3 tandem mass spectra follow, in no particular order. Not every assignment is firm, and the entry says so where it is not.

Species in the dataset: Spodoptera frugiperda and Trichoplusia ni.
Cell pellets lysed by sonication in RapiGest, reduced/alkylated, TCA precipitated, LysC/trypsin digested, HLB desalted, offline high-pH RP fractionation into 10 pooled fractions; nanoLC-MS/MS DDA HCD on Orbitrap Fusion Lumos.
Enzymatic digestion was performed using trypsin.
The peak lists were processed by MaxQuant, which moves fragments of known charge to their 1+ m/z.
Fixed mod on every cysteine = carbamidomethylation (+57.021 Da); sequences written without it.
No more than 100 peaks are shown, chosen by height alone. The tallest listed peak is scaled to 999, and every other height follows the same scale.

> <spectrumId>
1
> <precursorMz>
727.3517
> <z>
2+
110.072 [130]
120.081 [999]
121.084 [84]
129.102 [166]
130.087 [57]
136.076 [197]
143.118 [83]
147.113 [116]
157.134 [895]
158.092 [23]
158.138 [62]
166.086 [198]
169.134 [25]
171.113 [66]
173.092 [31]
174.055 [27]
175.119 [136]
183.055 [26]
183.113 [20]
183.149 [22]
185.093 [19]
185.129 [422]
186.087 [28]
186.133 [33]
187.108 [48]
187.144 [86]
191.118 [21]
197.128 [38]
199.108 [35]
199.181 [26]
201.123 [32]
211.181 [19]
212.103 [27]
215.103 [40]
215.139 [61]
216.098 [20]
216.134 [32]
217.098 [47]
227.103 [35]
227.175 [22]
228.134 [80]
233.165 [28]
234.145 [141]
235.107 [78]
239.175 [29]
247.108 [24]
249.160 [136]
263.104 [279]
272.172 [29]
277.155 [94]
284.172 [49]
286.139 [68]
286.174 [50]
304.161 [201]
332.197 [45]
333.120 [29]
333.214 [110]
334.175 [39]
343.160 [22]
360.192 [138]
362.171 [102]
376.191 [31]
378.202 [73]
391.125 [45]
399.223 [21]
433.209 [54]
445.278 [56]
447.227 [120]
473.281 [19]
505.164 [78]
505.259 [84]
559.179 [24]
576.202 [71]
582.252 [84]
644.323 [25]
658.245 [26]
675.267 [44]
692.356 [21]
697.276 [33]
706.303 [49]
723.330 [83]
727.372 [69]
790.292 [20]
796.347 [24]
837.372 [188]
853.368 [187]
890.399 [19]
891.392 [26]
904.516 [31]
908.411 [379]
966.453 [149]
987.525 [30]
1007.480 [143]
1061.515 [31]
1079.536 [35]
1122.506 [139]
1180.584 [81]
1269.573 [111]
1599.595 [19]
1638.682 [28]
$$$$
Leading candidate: AIFDVANW(+31.99)GDVSK - 0.90
Assignments: 120.081 = Imm-F; 121.084 = Imm-F iso1; 129.102 = y(1)-18; 130.087 = y(1)-17; 143.118 = int. VA-28; 147.113 = y(1); 157.134 = a(2); 158.092 = int. AN-28; 158.138 = a(2) iso1; 171.113 = int. VA; 185.129 = b(2); 186.087 = int. AN; 186.133 = b(2) iso1; 187.108 = int. VS; 215.103 = int. DV; 216.134 = y(2)-18; 234.145 = y(2); 235.107 = int. FD-28; 263.104 = int. FD; 286.139 = int. DVA; 332.197 = b(3); 333.120 = int. NW(+31.99); 333.214 = y(3); 362.171 = y(6)(2+); 391.125 = int. W(+31.99)GD; 433.209 = int. FDVA; 447.227 = b(4); 505.164 = int. NW(+31.99)GD; 505.259 = y(5); 706.303 = y(6)-17; 723.330 = y(6); 837.372 = y(7); 890.399 = y(8)-18; 891.392 = y(8)-17; 908.411 = y(8); 1007.480 = y(9); 1122.506 = y(10); 1269.573 = y(11)

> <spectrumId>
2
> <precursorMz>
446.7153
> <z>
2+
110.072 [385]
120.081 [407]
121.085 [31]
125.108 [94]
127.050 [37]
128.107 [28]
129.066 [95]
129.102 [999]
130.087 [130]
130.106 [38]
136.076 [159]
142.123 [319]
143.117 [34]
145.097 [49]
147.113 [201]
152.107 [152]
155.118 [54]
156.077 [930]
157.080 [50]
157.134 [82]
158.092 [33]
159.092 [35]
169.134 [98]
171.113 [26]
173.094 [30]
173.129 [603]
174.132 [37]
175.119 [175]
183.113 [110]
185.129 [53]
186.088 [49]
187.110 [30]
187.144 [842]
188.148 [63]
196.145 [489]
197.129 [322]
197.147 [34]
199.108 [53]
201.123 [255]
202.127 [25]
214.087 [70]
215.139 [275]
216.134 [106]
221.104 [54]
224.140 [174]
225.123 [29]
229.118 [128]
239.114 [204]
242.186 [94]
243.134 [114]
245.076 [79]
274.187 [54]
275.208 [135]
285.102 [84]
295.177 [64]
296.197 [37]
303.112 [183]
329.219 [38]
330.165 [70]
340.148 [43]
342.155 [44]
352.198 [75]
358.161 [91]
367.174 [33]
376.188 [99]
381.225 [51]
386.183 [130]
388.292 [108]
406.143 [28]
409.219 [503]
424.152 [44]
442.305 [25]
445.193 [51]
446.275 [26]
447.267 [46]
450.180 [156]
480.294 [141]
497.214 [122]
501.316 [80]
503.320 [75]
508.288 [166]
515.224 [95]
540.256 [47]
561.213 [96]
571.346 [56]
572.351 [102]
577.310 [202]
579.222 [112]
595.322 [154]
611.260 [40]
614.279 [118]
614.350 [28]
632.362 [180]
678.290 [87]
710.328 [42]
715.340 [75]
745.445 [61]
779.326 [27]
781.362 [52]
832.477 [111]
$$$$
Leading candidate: LTVEFM(+15.99)H - 0.99
Assignments: 110.072 = Imm-H; 120.081 = Imm-F; 121.085 = Imm-F iso1; 156.077 = y(1); 157.080 = y(1) iso1; 187.144 = a(2); 188.148 = a(2) iso1; 197.129 = b(2)-18; 215.139 = b(2); 239.114 = y(2)-64; 285.102 = y(2)-18; 296.197 = b(3)-18; 303.112 = y(2); 330.165 = int. TVE; 376.188 = int. VEF; 386.183 = y(3)-64; 406.143 = int. EFM(+15.99)-18; 424.152 = int. EFM(+15.99); 450.180 = y(3); 515.224 = y(4)-64; 561.213 = y(4)-18; 579.222 = y(4); 678.290 = y(5); 715.340 = y(6)-64

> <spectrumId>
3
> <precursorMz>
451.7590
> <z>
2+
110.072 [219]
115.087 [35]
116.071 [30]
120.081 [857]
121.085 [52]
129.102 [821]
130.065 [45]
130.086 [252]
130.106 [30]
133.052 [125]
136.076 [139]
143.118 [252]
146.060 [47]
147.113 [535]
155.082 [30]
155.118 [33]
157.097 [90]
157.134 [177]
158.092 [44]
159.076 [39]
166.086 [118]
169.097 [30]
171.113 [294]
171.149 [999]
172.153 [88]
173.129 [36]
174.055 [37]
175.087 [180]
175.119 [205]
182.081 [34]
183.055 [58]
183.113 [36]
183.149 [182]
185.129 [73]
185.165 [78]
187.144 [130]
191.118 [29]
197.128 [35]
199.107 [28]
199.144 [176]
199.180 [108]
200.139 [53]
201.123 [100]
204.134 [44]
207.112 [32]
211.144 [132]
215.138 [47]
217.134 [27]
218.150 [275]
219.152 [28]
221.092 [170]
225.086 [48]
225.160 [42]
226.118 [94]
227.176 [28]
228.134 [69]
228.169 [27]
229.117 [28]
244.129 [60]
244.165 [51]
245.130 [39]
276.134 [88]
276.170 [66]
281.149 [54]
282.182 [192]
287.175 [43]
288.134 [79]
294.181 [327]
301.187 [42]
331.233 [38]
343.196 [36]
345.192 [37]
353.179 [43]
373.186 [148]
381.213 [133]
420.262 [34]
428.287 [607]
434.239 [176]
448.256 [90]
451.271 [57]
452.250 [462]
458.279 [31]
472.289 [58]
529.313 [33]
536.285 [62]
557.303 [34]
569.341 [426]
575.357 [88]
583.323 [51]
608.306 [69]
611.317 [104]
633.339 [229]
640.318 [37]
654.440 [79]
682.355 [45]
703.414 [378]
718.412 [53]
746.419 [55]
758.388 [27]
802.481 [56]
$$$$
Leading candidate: GVALW(+3.99)AGPK - 0.25 / IPFPPGFK - 0.15
Assignments, assuming the first: 129.102 = a(2); 130.086 = y(1)-17; 130.106 = a(2) iso1; 147.113 = y(1); 157.097 = b(2); 200.139 = a(3); 228.134 = b(3); 244.165 = y(2); 301.187 = y(3); 746.419 = y(7)